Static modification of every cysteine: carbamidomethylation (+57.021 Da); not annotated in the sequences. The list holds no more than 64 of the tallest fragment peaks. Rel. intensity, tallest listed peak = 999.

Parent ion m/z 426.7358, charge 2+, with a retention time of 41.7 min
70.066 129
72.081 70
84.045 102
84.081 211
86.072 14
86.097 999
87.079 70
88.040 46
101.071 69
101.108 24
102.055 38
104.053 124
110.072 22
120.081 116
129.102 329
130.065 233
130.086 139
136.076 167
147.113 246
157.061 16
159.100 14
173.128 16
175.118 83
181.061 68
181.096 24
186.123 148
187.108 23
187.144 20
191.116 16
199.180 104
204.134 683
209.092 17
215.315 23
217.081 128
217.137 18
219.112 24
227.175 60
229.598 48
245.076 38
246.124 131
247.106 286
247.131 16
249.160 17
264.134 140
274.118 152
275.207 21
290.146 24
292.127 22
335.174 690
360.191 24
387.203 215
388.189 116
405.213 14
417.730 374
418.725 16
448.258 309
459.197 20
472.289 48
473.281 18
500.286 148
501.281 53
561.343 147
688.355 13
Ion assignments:
m/z 147.113: y1+ +K
m/z 204.134: y2+ +G
m/z 335.174: y3+ +M
m/z 448.258: y4+ +I
m/z 561.343: y5+ +L
m/z 292.127: b2+ +QY
m/z 405.213: b3+ +L
m/z 129.102: y1-H2O+
m/z 130.086: y1-NH3+
m/z 186.123: y2-H2O+
m/z 187.108: y2-NH3+
m/z 274.118: b2-H2O+
m/z 387.203: b3-H2O+
m/z 388.189: b3-NH3+
m/z 500.286: b4-H2O+
m/z 101.071: a1+
m/z 264.134: a2+
m/z 417.730: p-H2O++
m/z 199.180: internal LI-CO
m/z 227.175: internal LI
m/z 84.045: imm. Q-NH3
m/z 84.081: imm. K-NH3
m/z 86.097: imm. L/I
m/z 101.108: imm. K
m/z 104.053: imm. M
m/z 136.076: imm. Y
Suggested sequence: QYLIMGK [0.98]
Mods: none; Elemental formula: C39H65N9O10S; Precursor mass error: -0.5 ppm; Explained intensity: 74%; Backbone bonds with an ion: 5 of 6; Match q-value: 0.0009; Species: Homo sapiens

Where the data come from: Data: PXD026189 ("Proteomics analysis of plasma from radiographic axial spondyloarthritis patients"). Organism(s): Homo sapiens. Experimental condition: material: depleted plasma; time: baseline; treatment: none (pre-treatment); clinical group: axial spondyloarthritis, non-responder. The proteins were cleaved with trypsin. Data were collected on Q Exactive HF.